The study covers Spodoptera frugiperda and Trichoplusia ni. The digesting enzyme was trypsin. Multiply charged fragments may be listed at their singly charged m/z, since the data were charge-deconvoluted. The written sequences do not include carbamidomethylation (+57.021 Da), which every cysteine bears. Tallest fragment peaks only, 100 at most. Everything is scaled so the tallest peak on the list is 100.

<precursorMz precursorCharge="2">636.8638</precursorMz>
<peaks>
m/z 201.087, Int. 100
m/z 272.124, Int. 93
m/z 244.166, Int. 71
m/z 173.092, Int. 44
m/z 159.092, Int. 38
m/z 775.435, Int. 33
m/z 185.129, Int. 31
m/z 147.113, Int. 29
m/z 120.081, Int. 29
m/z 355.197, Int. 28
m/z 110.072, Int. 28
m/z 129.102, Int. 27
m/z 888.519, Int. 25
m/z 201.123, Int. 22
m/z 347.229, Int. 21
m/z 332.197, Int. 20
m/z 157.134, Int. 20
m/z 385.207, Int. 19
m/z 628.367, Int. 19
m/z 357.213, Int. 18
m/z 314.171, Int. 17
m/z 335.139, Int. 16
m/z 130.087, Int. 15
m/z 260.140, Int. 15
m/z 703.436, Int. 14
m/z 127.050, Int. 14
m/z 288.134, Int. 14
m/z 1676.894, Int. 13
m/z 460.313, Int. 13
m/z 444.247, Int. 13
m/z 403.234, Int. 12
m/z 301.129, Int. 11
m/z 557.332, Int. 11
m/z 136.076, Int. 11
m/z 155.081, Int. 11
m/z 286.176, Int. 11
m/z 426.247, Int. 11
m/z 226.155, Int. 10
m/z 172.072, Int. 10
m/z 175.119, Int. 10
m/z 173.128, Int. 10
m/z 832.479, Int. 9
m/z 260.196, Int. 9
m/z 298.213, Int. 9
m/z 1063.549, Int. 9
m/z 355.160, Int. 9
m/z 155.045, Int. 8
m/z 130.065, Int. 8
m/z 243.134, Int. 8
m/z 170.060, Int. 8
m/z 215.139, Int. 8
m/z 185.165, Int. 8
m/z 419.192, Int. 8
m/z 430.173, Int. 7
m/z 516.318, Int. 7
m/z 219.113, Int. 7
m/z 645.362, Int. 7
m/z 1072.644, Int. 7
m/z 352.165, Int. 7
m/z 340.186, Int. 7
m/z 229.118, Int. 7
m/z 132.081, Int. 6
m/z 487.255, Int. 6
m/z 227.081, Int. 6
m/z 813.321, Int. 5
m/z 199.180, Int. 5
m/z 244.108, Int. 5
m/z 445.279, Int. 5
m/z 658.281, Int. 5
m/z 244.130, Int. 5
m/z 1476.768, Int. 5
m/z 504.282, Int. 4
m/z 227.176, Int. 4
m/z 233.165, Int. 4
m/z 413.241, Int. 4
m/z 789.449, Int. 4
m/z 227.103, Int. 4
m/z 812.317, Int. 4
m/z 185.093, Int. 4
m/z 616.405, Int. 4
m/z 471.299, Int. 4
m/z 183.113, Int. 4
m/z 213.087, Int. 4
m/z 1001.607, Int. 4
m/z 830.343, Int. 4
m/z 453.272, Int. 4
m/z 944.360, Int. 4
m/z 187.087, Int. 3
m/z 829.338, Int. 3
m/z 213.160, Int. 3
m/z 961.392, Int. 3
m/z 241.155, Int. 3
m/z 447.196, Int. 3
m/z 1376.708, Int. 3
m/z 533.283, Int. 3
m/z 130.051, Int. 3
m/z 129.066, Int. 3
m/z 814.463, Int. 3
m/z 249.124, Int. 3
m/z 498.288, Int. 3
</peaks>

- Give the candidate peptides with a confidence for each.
  AEALLFALAEPK - near certain

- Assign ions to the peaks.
  m/z 147.11: y1
m/z 244.17: y2
m/z 444.25: y4
m/z 557.33: y5
m/z 628.37: y6
m/z 775.44: y7
m/z 888.52: y8
m/z 1001.61: y9
m/z 1072.64: y10
m/z 201.09: b2
m/z 272.12: b3
m/z 385.21: b4
m/z 498.29: b5
m/z 645.36: b6
m/z 129.10: y1-H2O
m/z 130.09: y1-NH3
m/z 226.16: y2-H2O
m/z 355.20: y3-H2O
m/z 173.09: a2
m/z 244.13: a3
m/z 357.21: a4
m/z 157.13: internal AL-CO
m/z 185.13: internal AL
m/z 199.18: internal LL-CO
m/z 219.11: internal FA
m/z 227.10: internal EP
m/z 227.18: internal LL
m/z 298.21: internal ALL
m/z 314.17: internal EAL
m/z 332.20: internal LFA
m/z 403.23: internal FALA
m/z 445.28: internal ALLF
m/z 120.08: F immonium

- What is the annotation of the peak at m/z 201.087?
  The annotation at m/z 201.087 is b2, which stands for the first 2 residues (AE), charge 1+.

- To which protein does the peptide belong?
  HECT-type E3 ubiquitin transferase (LOC118263064, A0A9R0CVL6, Spodoptera frugiperda), residues 1398 to 1409 (other genes whose proteins hold it: 1).

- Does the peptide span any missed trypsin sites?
  Missed cleavages: none.

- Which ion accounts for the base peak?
  What appears at m/z 201.087 is b2, namely the first 2 residues (AE), charge 1+.